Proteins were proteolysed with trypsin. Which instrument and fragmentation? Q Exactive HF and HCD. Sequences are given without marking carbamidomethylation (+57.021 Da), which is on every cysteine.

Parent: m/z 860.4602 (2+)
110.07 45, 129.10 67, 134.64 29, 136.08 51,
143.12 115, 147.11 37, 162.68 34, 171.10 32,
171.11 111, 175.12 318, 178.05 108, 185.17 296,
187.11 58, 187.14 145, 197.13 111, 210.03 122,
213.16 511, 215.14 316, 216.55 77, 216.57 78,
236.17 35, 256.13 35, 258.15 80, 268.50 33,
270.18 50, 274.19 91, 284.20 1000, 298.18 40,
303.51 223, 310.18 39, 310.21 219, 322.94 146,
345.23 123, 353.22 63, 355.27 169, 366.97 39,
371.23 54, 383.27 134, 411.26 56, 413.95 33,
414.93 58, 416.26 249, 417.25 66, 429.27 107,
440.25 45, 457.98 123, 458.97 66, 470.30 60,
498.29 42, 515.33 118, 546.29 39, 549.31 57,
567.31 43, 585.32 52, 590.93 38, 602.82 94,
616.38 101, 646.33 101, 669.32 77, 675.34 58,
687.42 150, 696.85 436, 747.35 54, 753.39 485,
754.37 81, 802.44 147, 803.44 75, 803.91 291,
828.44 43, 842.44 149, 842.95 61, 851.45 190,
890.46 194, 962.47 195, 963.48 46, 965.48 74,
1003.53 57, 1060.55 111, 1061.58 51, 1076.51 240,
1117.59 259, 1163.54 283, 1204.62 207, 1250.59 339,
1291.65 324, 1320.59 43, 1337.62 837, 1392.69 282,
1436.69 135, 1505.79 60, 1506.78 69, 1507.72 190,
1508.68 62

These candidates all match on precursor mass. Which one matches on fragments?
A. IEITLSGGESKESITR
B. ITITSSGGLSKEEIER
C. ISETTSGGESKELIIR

B

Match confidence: secure, 99%
Matched peaks:
m/z 175.12: y1
m/z 187.14: a2
m/z 197.13: b2-18
m/z 215.14: b2
m/z 258.15: internal GLS
m/z 310.21: b3-18
m/z 411.26: b4-18
m/z 417.25: y3
m/z 429.27: b4
m/z 498.29: b5-18
m/z 546.29: y4
m/z 585.32: b6-18
m/z 602.82: y11^2+
m/z 646.33: y12^2+
m/z 675.34: y5
m/z 696.85: y13^2+
m/z 753.39: y14^2+
m/z 803.44: y6
m/z 803.91: y15^2+
m/z 851.45: parent-18^2+
m/z 890.46: y7
m/z 1003.53: y8
m/z 1060.55: y9
m/z 1117.59: y10
m/z 1204.62: y11
m/z 1291.65: y12
m/z 1392.69: y13
m/z 1505.79: y14